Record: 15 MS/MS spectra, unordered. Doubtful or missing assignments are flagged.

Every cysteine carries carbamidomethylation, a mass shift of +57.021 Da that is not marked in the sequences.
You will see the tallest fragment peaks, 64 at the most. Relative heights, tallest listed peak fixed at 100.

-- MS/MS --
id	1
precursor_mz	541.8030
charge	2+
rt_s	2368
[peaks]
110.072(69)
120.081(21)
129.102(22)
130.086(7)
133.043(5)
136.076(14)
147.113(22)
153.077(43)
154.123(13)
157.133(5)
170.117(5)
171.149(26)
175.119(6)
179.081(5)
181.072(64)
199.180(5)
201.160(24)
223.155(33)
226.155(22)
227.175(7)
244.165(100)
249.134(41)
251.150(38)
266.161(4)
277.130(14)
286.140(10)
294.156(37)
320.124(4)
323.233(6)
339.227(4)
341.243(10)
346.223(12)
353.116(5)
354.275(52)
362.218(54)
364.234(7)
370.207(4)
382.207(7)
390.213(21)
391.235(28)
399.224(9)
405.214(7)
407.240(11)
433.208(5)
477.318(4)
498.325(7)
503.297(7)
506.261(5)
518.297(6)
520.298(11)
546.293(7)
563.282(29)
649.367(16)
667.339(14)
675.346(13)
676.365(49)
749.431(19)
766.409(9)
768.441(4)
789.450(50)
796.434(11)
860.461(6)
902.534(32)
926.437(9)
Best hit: [Carbamyl]-HLLLGDFPK (strong)
Formula: C51H79N13O13
Calculated mass: 1081.5920 Da
Protein match: Lysocardiolipin acyltransferase 1 (Lclat1, Q3UN02)
Protein positions: 233-241
Protein's organism: Mus musculus
Neutral mass: 1081.591 Da
Peak annotations:
imm H: 110.07
imm F: 120.08
y1-H2O: 129.10
y1-NH3: 130.09
y1: 147.11
a1: 153.08
b1: 181.07
int LL-CO: 199.18
y2-H2O: 226.16
int LL: 227.18
y2: 244.17
a2: 266.16
int LGD: 286.14
b2: 294.16
int GDF: 320.12
y3: 391.24
int LLGD: 399.22
b3: 407.24
int LGDF: 433.21
y4: 506.26
y5: 563.28
y6: 676.37
y7: 789.45
y8: 902.53

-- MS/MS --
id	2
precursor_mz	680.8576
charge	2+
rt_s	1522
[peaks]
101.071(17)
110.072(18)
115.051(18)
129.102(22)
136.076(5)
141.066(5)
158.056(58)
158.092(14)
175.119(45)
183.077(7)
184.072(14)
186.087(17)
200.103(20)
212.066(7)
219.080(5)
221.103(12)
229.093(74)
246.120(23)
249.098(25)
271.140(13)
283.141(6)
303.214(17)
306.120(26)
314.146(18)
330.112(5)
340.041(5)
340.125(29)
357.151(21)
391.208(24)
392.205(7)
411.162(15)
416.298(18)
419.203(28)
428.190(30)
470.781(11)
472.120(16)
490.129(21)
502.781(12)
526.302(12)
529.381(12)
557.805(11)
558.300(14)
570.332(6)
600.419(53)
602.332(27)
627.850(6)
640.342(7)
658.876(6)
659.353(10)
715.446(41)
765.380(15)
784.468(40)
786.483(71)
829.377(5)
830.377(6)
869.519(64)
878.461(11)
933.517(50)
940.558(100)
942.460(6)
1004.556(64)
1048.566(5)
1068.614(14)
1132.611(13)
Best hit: [Carbamyl]-NAQAM[Oxidation]ADALLKR (moderate)
Neutral mass: 1359.701 Da
Peak annotations:
imm Q: 101.07
b1: 158.06
y1-NH3: 158.09
y1: 175.12
int AQ: 200.10
b2-NH3: 212.07
int AM[Oxidation]: 219.08
b2: 229.09
int AQA: 271.14
y2: 303.21
b3-NH3: 340.13
b3: 357.15
b4-NH3: 411.16
y3: 416.30
b4: 428.19
y9-CH4SO^2: 470.78
y9^2: 502.78
y4: 529.38
y10-H2O^2: 557.81
y10-NH3^2: 558.30
y11-CH4SO^2: 570.33
y5: 600.42
y11^2: 602.33
y6: 715.45
y7: 786.48
y8-CH4SO: 869.52
y8: 933.52
y9-CH4SO: 940.56
y9: 1004.56
y10-CH4SO: 1068.61
y10: 1132.61

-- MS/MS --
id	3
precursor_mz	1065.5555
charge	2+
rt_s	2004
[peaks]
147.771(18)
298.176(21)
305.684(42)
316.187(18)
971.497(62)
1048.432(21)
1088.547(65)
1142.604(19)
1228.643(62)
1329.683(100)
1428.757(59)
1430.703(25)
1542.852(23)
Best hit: QETAASLVTSAVGQQNGNVVR at M+1 (weak)
Neutral mass: 2129.096 Da (M+1 peak)
Peak annotations:
y9: 971.50
y12: 1228.64
y13: 1329.68
y14: 1428.76

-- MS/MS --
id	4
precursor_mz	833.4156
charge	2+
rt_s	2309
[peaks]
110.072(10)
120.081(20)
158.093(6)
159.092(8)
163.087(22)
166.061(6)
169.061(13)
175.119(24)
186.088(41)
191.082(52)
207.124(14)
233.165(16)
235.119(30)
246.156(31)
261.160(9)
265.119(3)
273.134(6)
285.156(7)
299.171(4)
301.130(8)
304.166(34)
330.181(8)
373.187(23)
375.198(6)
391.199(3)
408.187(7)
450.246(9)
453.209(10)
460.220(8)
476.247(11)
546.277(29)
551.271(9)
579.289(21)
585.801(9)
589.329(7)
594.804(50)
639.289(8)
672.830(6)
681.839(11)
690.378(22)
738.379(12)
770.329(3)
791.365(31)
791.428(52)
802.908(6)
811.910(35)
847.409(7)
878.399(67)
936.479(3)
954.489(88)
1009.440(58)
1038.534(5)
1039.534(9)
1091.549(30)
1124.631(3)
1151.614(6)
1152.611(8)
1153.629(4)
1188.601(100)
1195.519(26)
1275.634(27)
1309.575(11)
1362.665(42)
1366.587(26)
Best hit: [Carbamyl]-FLSSPHYTTLTEAR (strong)
Formula: C74H112N20O24
Calculated mass: 1664.8158 Da
Protein match: Alpha-mannosidase 2 (Man2a1, P27046)
Protein positions: 546-559
Protein's organism: Mus musculus
Neutral mass: 1664.817 Da
Peak annotations:
imm H: 110.07
imm F: 120.08
y1-NH3: 158.09
a1: 163.09
y1: 175.12
b1: 191.08
int PH-CO: 207.12
int PH: 235.12
y2: 246.16
int YT: 265.12
int HY-CO: 273.13
int HY: 301.13
b2: 304.17
b3-H2O: 373.19
y3: 375.20
b3: 391.20
b4-H2O: 460.22
y4: 476.25
y9^2: 546.28
y10-H2O^2: 585.80
y5: 589.33
y10^2: 594.80
y12-H2O^2: 672.83
y12^2: 681.84
y6: 690.38
y13^2: 738.38
y7: 791.43
y8-H2O: 936.48
y8: 954.49
y9: 1091.55
y10: 1188.60
y11: 1275.63
y12: 1362.67

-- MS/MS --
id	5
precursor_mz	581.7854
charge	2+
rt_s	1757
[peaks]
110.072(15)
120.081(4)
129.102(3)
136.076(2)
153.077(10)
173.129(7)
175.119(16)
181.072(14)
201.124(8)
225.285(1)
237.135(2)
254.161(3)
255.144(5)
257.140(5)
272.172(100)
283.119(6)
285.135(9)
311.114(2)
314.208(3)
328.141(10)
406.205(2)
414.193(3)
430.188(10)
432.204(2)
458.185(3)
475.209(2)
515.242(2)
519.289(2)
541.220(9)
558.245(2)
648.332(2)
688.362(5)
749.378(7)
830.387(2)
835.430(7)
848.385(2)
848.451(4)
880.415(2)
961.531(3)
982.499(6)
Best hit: [Carbamyl]-HFFTVTDPR (strong)
Formula: C53H75N15O15
Calculated mass: 1161.5567 Da
Neutral mass: 1161.556 Da
Peak annotations:
imm H: 110.07
imm F: 120.08
a1: 153.08
int TV-CO: 173.13
y1: 175.12
b1: 181.07
int TV: 201.12
y2-H2O: 254.16
y2-NH3: 255.14
y2: 272.17
b2: 328.14
b3: 475.21
b4-H2O: 558.25
y6: 688.36
y7: 835.43
y8: 982.50

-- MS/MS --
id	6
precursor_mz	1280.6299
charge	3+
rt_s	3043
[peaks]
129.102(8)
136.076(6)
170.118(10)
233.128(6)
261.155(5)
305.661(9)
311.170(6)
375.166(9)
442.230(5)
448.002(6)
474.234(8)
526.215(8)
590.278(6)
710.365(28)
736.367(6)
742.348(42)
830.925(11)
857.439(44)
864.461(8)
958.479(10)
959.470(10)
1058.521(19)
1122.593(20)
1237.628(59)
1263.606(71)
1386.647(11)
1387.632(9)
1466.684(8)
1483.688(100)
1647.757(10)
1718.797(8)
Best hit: GLAEALQM[Oxidation]EVKPYNVYVTVAYPPDTDTPGLAEENK at M+1 (strong); GLAEALQM[Oxidation]EVKPYN[Deamidated]VYVTVAYPPDTDTPGLAEENK (very weak)
Formula: C171H264N40O58S
Calculated mass: 3837.8659 Da
Protein match: 3-ketodihydrosphingosine reductase (Kdsr, Q6GV12)
Protein positions: 195-229
Protein's organism: Mus musculus
Neutral mass: 3838.868 Da (M+1 peak)
Peak annotations (first sequence):
y1-H2O: 129.10
imm Y: 136.08
y2: 261.16
int PYN: 375.17
b5: 442.23
int PYNV: 474.23
int PPDTD: 526.22
y5: 590.28
int PYNVYV: 736.37
y14^2: 742.35
y8: 857.44
y9: 958.48
y18^2: 959.47
b10: 1058.52
y13: 1386.65
y14-NH3: 1466.68
y14: 1483.69

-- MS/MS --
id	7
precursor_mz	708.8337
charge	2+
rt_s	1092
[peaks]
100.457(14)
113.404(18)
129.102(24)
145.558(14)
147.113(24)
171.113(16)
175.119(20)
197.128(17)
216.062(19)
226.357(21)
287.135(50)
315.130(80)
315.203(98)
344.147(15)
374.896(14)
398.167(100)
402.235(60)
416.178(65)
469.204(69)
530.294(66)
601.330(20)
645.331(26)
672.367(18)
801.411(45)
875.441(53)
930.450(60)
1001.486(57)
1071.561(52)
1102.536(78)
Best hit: [Carbamyl]-GDVTAEEAAGASPAK (strong)
Formula: C57H93N17O25
Calculated mass: 1415.6529 Da
Protein match: MARCKS-related protein (Marcksl1, P28667)
Protein positions: 11-25
Protein's organism: Mus musculus
Neutral mass: 1415.653 Da
Peak annotations:
y1-H2O: 129.10
y1: 147.11
b2: 216.06
a3: 287.14
b3: 315.13
y3: 315.20
b4-H2O: 398.17
y4: 402.24
b4: 416.18
b5-H2O: 469.20
y6: 530.29
y7: 601.33
y8: 672.37
y9: 801.41
y10: 930.45
y11: 1001.49
y12: 1102.54

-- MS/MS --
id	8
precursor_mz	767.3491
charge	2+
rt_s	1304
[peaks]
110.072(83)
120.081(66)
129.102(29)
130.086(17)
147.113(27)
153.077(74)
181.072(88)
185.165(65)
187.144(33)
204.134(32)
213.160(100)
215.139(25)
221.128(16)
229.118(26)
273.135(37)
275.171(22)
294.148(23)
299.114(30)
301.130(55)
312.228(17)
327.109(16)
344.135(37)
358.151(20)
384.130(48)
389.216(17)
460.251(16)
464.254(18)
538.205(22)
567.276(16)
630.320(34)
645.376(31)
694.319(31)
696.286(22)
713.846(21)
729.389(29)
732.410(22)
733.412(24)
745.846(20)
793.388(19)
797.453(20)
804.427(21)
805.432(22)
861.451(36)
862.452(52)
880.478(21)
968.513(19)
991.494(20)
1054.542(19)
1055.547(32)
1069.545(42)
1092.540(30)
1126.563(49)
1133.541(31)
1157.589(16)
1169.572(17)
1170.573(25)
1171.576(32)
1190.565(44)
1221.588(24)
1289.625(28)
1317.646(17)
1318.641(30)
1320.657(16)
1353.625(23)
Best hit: [Carbamyl]-HYGPGWVSM[Oxidation]ANAGK (strong)
Formula: C67H96N20O20S
Calculated mass: 1532.6830 Da
Protein match: Peptidyl-prolyl cis-trans isomerase B (Ppib, P24369)
Protein positions: 132-145
Protein's organism: Mus musculus
Neutral mass: 1532.684 Da
Peak annotations:
imm H: 110.07
y1-H2O: 129.10
y1-NH3: 130.09
y1: 147.11
a1: 153.08
b1: 181.07
y2: 204.13
y3: 275.17
b2: 344.14
y4: 389.22
y5: 460.25
y11^2: 567.28
y7-CH4SO: 630.32
y7: 694.32
y8-CH4SO: 729.39
y8: 793.39
y11-CH4SO: 1069.55
y12-CH4SO: 1126.56
y11: 1133.54
y12: 1190.57
y13-CH4SO: 1289.63
y13: 1353.63

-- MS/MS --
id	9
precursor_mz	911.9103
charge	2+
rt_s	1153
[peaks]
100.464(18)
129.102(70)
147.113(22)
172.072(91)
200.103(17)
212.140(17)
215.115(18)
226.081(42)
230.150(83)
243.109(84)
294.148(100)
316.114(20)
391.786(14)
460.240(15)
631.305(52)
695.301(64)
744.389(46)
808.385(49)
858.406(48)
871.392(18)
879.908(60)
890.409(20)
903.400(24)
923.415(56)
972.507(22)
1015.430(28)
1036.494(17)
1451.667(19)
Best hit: [Carbamyl]-GAAEDGDKLDIGNTEM[Oxidation]K (strong)
Formula: C72H119N21O32S
Calculated mass: 1821.8051 Da
Protein match: B-cell receptor-associated protein 31 (Bcap31, Q61335)
Protein positions: 160-176
Protein's organism: Mus musculus
Neutral mass: 1821.806 Da
Peak annotations:
y1-H2O: 129.10
y1: 147.11
b2: 172.07
a3: 215.12
y2-CH4SO: 230.15
b3: 243.11
y2: 294.15
int AED: 316.11
y4-CH4SO: 460.24
y11-H2O^2: 631.31
y6: 695.30
y7-CH4SO: 744.39
y7: 808.39
precursor-CH4SO^2: 879.91
precursor-NH3^2: 903.40
y8: 923.42
b10: 1015.43
y9: 1036.49
y13: 1451.67

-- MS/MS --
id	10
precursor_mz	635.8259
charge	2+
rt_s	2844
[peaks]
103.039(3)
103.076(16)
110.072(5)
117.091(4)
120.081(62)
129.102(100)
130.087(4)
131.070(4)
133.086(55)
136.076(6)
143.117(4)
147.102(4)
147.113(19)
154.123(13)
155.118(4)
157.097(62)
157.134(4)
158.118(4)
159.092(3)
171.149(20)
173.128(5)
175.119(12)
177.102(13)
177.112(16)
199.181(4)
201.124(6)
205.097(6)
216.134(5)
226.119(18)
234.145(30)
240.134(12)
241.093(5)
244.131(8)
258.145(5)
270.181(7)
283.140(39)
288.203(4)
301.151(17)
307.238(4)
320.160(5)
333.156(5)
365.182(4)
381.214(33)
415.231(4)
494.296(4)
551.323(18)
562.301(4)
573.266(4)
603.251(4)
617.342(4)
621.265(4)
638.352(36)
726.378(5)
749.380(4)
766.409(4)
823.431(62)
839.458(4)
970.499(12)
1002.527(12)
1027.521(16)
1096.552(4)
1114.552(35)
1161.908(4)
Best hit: [Carbamyl]-LSGFGQSGIFSK (strong)
Formula: C57H87N15O18
Calculated mass: 1269.6354 Da
Protein match: Alpha-methylacyl-CoA racemase (Amacr, O09174)
Protein positions: 106-117
Protein's organism: Mus musculus
Neutral mass: 1269.637 Da
Peak annotations:
imm F: 120.08
a1: 129.10
y1-NH3: 130.09
y1: 147.11
b1: 157.10
int GF-CO: 177.10
int GF: 205.10
a2: 216.13
b2-H2O: 226.12
y2: 234.15
int SGI-H2O: 240.13
b2: 244.13
int SGI: 258.15
b3-H2O: 283.14
b3: 301.15
int FGQ: 333.16
y3: 381.21
y4: 494.30
y5: 551.32
y6: 638.35
y7-NH3: 749.38
y7: 766.41
y8: 823.43
y9: 970.50
y10: 1027.52
y11-H2O: 1096.55
y11: 1114.55

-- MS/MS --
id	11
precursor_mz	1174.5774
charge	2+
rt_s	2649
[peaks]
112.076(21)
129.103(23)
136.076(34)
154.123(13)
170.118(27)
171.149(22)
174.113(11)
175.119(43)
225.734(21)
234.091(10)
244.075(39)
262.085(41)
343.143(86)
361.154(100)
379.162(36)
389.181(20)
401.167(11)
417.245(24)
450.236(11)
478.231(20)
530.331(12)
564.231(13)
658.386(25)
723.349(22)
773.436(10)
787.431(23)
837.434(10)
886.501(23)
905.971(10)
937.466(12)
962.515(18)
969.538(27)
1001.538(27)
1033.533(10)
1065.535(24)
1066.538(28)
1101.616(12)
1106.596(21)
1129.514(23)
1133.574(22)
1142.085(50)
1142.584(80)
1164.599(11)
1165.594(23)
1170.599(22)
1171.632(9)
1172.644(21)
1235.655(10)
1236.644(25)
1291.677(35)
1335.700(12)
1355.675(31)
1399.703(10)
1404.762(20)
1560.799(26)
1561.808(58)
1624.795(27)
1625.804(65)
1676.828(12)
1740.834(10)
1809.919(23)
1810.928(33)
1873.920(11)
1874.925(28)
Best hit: CTVIGGSGFLGQHM[Oxidation]VEQLLER at M+1 (very strong)
Formula: C100H163N29O32S2
Calculated mass: 2346.1460 Da
Protein match: Sterol-4-alpha-carboxylate 3-dehydrogenase, decarboxylating (Nsdhl, Q9R1J0)
Protein positions: 29-49
Protein's organism: Mus musculus
Neutral mass: 2347.140 Da (M+1 peak)
Peak annotations:
y1: 175.12
a2: 234.09
b2-H2O: 244.08
b2: 262.09
b3-H2O: 343.14
b3: 361.15
y3: 417.25
y4: 530.33
y5: 658.39
y6: 787.43
y7: 886.50
y17^2: 937.47
y8-CH4SO: 969.54
y8: 1033.53
y9-CH4SO: 1106.60
precursor-CH4SO^2: 1142.09
precursor-CH4SO^2 M+1: 1142.58
y9: 1170.60
y11-CH4SO: 1291.68
y11: 1355.68
y12-CH4SO: 1404.76
y17-CH4SO: 1809.92
y17-CH4SO M+1: 1810.93
y17: 1873.92
y17 M+1: 1874.93

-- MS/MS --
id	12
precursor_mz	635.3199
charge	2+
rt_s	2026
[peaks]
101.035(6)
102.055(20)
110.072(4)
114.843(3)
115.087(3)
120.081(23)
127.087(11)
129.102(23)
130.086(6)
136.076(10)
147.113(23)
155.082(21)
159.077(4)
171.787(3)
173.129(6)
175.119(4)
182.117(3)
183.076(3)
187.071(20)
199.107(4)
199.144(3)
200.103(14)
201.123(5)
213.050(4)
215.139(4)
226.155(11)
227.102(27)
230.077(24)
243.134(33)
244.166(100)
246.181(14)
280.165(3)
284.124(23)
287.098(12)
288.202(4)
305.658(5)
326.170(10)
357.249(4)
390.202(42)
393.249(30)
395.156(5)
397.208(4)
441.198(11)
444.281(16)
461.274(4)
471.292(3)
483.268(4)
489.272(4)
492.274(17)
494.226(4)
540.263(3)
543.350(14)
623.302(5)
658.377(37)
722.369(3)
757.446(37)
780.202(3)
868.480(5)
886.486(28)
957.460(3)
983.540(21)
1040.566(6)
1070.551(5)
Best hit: [Carbamyl]-GEGPEVDVSLPK (strong)
Formula: C54H88N14O21
Calculated mass: 1268.6248 Da
Protein match: AHNAK nucleoprotein (Ahnak, E9Q616)
Protein's organism: Mus musculus
Neutral mass: 1268.625 Da
Peak annotations:
b1: 101.04
imm E: 102.06
int GP-CO: 127.09
y1-H2O: 129.10
y1-NH3: 130.09
y1: 147.11
int GP: 155.08
int EG-CO: 159.08
int SL-CO: 173.13
int EG: 187.07
int PE-CO: 199.11
int SL: 201.12
y2-H2O: 226.16
int PE: 227.10
b2: 230.08
y2: 244.17
int EGP: 284.12
b3: 287.10
int PEV: 326.17
y3: 357.25
int PEVD: 441.20
y4: 444.28
y9-H2O^2: 483.27
y9^2: 492.27
int PEVDV: 540.26
y5: 543.35
y6: 658.38
y7: 757.45
y8-H2O: 868.48
y8: 886.49
y9: 983.54
y10: 1040.57

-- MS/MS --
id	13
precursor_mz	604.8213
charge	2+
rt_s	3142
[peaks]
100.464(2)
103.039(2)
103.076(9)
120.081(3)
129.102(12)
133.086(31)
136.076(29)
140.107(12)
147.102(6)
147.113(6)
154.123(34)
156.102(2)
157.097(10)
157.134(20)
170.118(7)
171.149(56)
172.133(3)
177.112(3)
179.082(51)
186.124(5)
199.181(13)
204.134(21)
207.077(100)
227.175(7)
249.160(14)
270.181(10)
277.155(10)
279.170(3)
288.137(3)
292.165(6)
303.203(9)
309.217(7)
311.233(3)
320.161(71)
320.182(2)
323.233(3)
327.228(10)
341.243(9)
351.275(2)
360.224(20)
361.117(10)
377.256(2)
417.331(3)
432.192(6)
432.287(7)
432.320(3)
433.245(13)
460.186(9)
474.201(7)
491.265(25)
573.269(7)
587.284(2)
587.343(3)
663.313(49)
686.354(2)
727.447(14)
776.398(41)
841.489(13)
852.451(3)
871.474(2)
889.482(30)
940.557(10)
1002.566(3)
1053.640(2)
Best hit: [Carbamyl]-YIIIGDMGVGK (strong)
Formula: C54H89N13O16S
Calculated mass: 1207.6271 Da
Protein match: Ras-related protein Rab-14 (Rab14, Q91V41)
Protein positions: 14-24
Protein's organism: Mus musculus
Neutral mass: 1207.628 Da
Peak annotations:
y1-H2O: 129.10
imm Y: 136.08
y1: 147.11
int GV: 157.10
a1: 179.08
y2-H2O: 186.12
int II-CO: 199.18
y2: 204.13
b1: 207.08
int II: 227.18
int MGV: 288.14
a2: 292.17
y3: 303.20
b2: 320.16
y4: 360.22
int GDMG: 361.12
b3: 433.25
y5: 491.27
y7: 663.31
y8: 776.40
y9-H2O: 871.47
y9: 889.48
y10: 1002.57

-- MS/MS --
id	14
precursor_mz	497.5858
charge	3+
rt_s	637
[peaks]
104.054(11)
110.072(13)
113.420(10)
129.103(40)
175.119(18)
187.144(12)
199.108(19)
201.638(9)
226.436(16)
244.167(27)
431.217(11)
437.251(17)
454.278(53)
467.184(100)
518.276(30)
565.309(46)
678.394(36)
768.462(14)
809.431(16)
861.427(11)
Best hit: M[Oxidation]GNKPHMIQVYR at M+1 (strong)
Formula: C64H104N20O17S2
Calculated mass: 1488.7330 Da
Neutral mass: 1489.736 Da (M+1 peak)
Peak annotations:
imm M: 104.05
imm H: 110.07
y1: 175.12
y3: 437.25
y4: 565.31
y5: 678.39
y6: 809.43

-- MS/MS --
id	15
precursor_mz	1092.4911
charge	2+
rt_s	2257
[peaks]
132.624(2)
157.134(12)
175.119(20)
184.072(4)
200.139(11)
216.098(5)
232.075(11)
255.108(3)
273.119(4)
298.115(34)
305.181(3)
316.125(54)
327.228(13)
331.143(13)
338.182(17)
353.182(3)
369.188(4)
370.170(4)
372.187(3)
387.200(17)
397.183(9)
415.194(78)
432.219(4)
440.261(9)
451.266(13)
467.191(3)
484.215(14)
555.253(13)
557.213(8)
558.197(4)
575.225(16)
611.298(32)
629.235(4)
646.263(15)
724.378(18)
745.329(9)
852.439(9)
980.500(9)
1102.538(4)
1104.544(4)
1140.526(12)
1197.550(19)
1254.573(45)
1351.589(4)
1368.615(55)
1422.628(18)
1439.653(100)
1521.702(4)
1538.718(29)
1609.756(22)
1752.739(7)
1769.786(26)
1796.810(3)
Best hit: [Carbamyl]-GTNVCAVANGGCQQLCLYR (moderate)
Neutral mass: 2182.968 Da
Peak annotations:
y1: 175.12
b2-H2O: 184.07
int TN: 216.10
int CA: 232.08
b3-H2O: 298.12
b3: 316.13
int VCA: 331.14
y2: 338.18
a4: 387.20
b4-H2O: 397.18
b4: 415.19
y3: 451.27
b5-H2O: 557.21
b5-NH3: 558.20
b5: 575.23
y4: 611.30
b6-NH3: 629.24
b6: 646.26
y5: 724.38
b7: 745.33
y6: 852.44
y7: 980.50
y8: 1140.53
y9: 1197.55
y10: 1254.57
y11-NH3: 1351.59
y11: 1368.62
y12-NH3: 1422.63
y12: 1439.65
y13-NH3: 1521.70
y13: 1538.72
y14: 1609.76
y15: 1769.79

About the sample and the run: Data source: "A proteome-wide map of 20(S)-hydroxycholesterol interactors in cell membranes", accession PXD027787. This sample is of Mus musculus origin. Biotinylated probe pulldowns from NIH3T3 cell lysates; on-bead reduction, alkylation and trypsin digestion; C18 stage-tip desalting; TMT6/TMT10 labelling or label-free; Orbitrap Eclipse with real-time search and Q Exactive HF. Proteolysis was carried out with trypsin. Precursors were fragmented using HCD.